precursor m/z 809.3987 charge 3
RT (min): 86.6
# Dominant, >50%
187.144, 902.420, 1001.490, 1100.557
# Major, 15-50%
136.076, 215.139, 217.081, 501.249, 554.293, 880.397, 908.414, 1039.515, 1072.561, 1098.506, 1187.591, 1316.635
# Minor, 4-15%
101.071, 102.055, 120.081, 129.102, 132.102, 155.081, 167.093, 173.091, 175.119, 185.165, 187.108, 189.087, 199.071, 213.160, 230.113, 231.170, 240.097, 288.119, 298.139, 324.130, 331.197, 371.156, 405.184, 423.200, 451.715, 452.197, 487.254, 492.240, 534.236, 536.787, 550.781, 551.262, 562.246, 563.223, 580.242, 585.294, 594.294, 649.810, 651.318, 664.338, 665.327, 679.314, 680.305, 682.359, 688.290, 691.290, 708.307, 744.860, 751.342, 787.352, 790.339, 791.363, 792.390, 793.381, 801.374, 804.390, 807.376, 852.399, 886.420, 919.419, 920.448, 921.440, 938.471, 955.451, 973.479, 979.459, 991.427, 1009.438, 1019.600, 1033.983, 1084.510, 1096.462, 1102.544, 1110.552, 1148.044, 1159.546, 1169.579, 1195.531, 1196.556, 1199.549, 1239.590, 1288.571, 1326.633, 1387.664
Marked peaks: 132.10 [y1 +L] | 231.17 [y2 +V] | 554.29 [y4 +H[Carbamidomethyl]E] | 682.36 [y5 +Q] | 938.47 [y7 +QQ] | 1039.52 [y8 +T] | 1110.55 [y9 +A] | 1239.59 [y10 +E] | 1326.63 [y11 +S] | 215.14 [b2 +TI] | 902.42 [b8] | 451.72 [b8++] | 1001.49 [b9 +V] | 501.25 [b9++] | 1100.56 [b10 +V] | 550.78 [b10++] | 1187.59 [b11 +S] | 594.29 [b11++] | 1316.64 [b12 +E] | 1387.66 [b13 +A] | 744.86 [b14++ +T] | 1033.98 [b18++] | 1098.51 [b19++ +E] | 1148.04 [b20++ +V] | 213.16 [y2-H2O] | 664.34 [y5-H2O] | 665.33 [y5-NH3] | 793.38 [y6-NH3] | 920.45 [y7-H2O] | 921.44 [y7-NH3] | 492.24 [b9-H2O++] | 1169.58 [b11-H2O] | 585.29 [b11-H2O++] | 649.81 [b12-H2O++] | 187.14 [a2] | 1072.56 [a10] | 155.08 [int AT-H2O] | 173.09 [int AT] | 187.11 [int VS] | 189.09 [int SE-CO] | 199.07 [int SE-H2O] | 217.08 [int SE] | 230.11 [int TQ] | 288.12 [int SEA] | 324.13 [int H[Carbamidomethyl]E] | 423.20 [int H[Carbamidomethyl]EV] | 101.07 [imm. Q] | 102.06 [imm. E]
First choice: TIETRDGEVVSEATQQQH[Carbamidomethyl]EVL, likely, 80% / TIETRDGEVVSEATQQQHE[Carbamidomethyl]VL, unlikely, 5%
Same sequence; the site is what is uncertain.

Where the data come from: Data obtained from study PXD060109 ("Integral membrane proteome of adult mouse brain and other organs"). Derived from Mus musculus. The sample: genotype: wild type; material: bladder; extract: integral membrane fraction (carbonate-extracted); time: adult. The sample was digested using trypsin.